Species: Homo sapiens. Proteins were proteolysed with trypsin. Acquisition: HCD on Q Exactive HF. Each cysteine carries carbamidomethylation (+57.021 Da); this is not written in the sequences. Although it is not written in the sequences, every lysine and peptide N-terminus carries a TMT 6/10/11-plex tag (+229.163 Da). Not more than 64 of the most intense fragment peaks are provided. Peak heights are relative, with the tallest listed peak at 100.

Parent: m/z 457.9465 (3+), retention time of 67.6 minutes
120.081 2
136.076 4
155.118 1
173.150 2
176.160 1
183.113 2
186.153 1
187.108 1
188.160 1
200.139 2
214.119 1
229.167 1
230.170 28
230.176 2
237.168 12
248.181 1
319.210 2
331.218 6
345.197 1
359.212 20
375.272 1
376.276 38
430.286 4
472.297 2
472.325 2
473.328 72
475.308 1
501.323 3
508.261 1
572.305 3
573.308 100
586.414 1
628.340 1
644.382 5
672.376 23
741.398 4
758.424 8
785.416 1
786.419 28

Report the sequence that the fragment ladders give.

The precursor appears at m/z 457.9465 with charge 3+; its neutral mass is 1370.818 Da.

From the C-terminus, the y series, with water plus one proton (19.018) as its origin:
y1 376.276: +357.258 = K(+229.16)
y2 473.328: +97.052 = P
y3 586.414: +113.086 = L/I
MH+ minus the last y ion: 785.41 = a gap, left open

For the b series, read from the N-terminus and start from a proton (1.007):
b1 359.212: +358.205 = E with the terminal +229.16
b3 573.308: +214.096 = a gap that may be D + V (this step gives no order)
b4 672.376: +99.068 = V
b5 786.419: +114.043 = N
Spacing between the final b ion and MH+ minus water: 567.40 = a gap, left open

The steps fix E[214.096 Da]VNLPK, where a mass stands for residues that they leave open. L = Leu or Ile.

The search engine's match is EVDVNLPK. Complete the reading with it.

The gap of 214.096 is VD, calculated 214.095.
Its calculated mass is 1370.818 Da, and the precursor gives 1370.818.

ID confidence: 99%
Fragment annotation:
214.119: int. VN
230.170: cleaved tag
237.168: y2^2
331.218: a1
359.212: b1
376.276: y1
430.286: a2
473.328: y2
573.308: b3
586.414: y3
644.382: a4
672.376: b4
758.424: a5
786.419: b5